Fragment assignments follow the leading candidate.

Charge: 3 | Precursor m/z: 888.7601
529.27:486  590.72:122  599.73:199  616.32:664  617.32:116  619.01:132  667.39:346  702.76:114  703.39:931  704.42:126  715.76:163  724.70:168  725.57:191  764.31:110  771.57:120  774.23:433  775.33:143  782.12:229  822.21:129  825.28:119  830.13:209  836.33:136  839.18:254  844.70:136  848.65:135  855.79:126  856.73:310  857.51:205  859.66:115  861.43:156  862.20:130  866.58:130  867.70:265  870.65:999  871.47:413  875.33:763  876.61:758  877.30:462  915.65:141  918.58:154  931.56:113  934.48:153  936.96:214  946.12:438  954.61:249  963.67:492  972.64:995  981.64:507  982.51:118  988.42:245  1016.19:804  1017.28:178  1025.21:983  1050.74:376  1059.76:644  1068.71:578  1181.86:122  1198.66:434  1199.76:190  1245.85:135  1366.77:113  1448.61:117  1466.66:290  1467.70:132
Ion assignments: y5 529.27; y6 +S 616.32; y7 +S 703.39; y8 +A 774.23; y10 +LT 988.42; y12 +PI 1198.66; y12^2+ 599.73; y16^2+ 822.21; b13 1466.66; b15^2+ +PI 839.18; b17^2+ +LT 946.12; b18^2+ +A 981.64; b19^2+ +S 1025.21; b20^2+ +S 1068.71; b22^2+ +PE 1181.86; b13-H2O 1448.61; b17-H2O^2+ 936.96; b18-H2O^2+ 972.64; b19-H2O^2+ 1016.19; b8 or y9 875.33; y23^2+ or b24^2+ 1245.85; y6 M+1 617.32; y7 M+1 704.42; y8 M+1 775.33; y12 M+1 1199.76; b13 M+1 1467.70
Interpretation: SSMLDHGFM[Oxidation]EITTPILTASSPEGAR
Conf.: possible, 55%
Next best: SSM[Oxidation]LDHGFMEITTPILTASSPEGAR (unlikely, 35%)
The fragments leave the site open.
Measured neutral mass: 2663.258 Da

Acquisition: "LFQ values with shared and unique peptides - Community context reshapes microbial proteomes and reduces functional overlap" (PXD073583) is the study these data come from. Sample conditions: medium: YCFA medium. Proteolysis: trypsin. The experiment used CID for fragmentation. Fragment m/z values are accurate only to about 0.5.